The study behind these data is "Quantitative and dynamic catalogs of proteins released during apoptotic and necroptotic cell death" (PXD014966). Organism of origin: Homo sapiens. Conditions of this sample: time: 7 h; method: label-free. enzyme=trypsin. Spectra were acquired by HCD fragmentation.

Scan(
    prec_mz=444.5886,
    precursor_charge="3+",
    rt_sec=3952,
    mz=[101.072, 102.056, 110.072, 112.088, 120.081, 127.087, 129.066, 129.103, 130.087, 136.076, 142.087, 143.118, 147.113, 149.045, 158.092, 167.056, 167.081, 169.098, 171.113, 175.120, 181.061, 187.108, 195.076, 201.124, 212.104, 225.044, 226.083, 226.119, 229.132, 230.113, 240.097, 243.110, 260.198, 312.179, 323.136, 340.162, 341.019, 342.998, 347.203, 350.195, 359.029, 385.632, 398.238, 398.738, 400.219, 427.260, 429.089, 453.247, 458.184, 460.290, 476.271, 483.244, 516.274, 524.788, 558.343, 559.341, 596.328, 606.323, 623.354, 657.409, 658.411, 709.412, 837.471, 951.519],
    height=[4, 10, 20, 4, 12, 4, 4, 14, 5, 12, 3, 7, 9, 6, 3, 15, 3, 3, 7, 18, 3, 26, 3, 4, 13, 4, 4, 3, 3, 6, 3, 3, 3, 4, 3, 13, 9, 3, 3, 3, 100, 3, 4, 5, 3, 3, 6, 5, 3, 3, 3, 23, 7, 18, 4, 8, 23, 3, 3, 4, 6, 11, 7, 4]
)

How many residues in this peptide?
12 residues.

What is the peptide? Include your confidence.
* LGLPNQLLGNHR, 99%

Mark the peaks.
imm(Q)	101.072
imm(H)	110.072
imm(R-NH3)	112.088
a2	143.118
y1-NH3	158.092
b2	171.113
y1	175.120
y2	312.179
internal PNQ	340.162
y9+++	350.195
internal LLGN	398.238
internal LPNQ	453.247
y4	483.244
y9-NH3++	516.274
y9++	524.788
y5	596.328
b6-NH3	606.323
b6	623.354
y6	709.412
y7	837.471
y8	951.519